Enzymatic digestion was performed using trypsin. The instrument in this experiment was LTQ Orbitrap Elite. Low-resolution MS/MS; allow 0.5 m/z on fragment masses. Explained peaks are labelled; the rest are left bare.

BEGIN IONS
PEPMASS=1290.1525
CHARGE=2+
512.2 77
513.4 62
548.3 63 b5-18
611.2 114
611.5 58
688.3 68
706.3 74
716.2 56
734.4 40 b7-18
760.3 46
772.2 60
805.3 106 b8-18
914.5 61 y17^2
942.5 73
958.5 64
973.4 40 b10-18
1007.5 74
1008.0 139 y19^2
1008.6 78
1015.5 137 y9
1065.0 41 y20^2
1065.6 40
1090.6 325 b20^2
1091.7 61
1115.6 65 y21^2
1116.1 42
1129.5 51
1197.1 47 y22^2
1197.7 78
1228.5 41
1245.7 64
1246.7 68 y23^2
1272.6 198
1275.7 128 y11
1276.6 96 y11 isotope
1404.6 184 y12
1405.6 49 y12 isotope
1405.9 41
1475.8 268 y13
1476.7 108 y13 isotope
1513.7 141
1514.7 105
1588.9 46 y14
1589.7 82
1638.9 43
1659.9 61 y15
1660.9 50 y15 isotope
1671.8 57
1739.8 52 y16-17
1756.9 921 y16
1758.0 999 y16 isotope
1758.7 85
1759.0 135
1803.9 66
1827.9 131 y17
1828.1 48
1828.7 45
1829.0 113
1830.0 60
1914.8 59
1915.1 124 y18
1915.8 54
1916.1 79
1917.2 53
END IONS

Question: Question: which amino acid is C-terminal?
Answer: Lysine (K)

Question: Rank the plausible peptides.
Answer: SVYTDVSAPALAEFLSHYDLGVPK
Est. probability: 0.99

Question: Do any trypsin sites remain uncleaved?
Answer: No site was missed.

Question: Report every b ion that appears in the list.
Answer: b20.